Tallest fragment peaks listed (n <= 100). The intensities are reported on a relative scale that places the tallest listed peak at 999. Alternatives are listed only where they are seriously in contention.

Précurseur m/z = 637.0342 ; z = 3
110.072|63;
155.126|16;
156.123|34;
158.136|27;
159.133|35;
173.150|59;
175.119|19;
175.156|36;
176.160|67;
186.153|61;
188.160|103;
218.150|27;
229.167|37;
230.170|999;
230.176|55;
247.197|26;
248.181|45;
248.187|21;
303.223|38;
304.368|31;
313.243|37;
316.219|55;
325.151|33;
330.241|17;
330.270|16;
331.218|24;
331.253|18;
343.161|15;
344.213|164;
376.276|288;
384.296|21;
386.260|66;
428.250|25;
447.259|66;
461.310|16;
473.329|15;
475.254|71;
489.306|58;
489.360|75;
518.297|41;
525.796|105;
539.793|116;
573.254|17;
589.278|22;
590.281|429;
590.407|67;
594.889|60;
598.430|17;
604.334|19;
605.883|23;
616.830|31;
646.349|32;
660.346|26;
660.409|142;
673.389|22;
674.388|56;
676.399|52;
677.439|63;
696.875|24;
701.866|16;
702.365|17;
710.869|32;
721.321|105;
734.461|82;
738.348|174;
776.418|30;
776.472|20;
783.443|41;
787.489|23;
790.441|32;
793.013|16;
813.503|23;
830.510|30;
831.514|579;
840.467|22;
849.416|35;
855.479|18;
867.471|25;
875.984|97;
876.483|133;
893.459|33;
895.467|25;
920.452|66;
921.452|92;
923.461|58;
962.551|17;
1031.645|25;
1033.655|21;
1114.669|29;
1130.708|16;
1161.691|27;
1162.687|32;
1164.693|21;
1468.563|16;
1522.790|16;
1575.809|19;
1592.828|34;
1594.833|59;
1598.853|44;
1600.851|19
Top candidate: [TMT6plex]-NMDMK[TMT6plex]PGSTLK[TMT6plex]
Est. probability: 99%
Monoisotopic mass: 1908.0781 Da | Precursor error: +1.4 ppm | Intensity explained: 56% | Cleavages seen: 10 of 10 | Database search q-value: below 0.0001 | Protein: Galectin-2 (LGALS2, P05162)
Labelled peaks:
- y1, 376.276
- y2, 489.360
- y3, 590.407
- y4, 677.439
- y5, 734.461
- y6, 831.514
- y7^2, 594.889
- y8^2, 660.409
- y10^2, 783.443
- b1, 344.213
- b2, 475.254
- b3, 590.281
- b4, 721.321
- b5^2, 539.793
- b7^2, 616.830
- b8^2, 660.346
- b9^2, 710.869
- y6-H2O, 813.503
- b3-NH3, 573.254
- b9-H2O^2, 701.866
- a1, 316.219
- a2, 447.259
- internal PGST, 343.161
- internal DMK[TMT6plex], 604.334
- cleaved tag, 230.170
- b9-H2O^2 isotope, 702.365

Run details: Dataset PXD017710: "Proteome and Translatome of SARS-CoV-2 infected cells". Sample organism: Homo sapiens. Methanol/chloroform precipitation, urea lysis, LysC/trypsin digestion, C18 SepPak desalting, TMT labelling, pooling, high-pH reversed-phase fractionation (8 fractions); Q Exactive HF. Recorded for this sample: run type: fraction series; material: cells; fraction: 6. The digestion used trypsin. Measured on Q Exactive HF (HCD).